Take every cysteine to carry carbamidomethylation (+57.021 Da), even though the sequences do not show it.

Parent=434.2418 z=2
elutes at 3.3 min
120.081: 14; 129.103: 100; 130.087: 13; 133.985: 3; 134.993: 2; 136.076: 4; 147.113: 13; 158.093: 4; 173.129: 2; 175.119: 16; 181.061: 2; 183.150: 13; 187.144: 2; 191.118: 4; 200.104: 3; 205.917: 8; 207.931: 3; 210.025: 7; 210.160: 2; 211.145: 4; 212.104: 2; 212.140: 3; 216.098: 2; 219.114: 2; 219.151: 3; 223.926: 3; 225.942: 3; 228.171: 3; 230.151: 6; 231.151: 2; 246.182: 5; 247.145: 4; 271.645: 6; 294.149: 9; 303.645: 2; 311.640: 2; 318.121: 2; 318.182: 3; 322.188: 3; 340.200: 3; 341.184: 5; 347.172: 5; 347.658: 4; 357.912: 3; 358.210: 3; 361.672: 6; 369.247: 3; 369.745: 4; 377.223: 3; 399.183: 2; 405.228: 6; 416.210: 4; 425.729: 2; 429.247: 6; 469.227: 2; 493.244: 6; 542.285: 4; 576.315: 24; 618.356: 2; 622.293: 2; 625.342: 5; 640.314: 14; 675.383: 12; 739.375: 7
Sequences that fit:
- KVFAQM(ox)K: confident, 99%
Formula: C39H66N10O10S | Mass error: +0.7 ppm | Share of listed intensity explained: 59% | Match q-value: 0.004 | Measured neutral mass: 866.469 Da | Stretches of unproven order: A4-Q5
Peaks accounted for:
120.081,imm F
129.103,y1-H2O
130.087,y1-NH3
147.113,y1
210.160,b2-H2O
211.145,b2-NH3
228.171,b2
230.151,y2-CH4SO
231.151,y2-CH4SO iso1
294.149,y2
318.182,internal VFA
347.172,internal FAQ
358.210,b3-NH3
425.729,prec-NH3++
429.247,b4-NH3
493.244,y4
576.315,y5-CH4SO
640.314,y5
675.383,y6-CH4SO
739.375,y6

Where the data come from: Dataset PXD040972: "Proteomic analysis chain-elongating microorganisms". Sample conditions: organism: Clostridium kluyveri-dominated enrichment culture; material: cell pellet; medium: mineral medium. Protein cleavage by trypsin. Spectra from Q Exactive, fragmentation method HCD.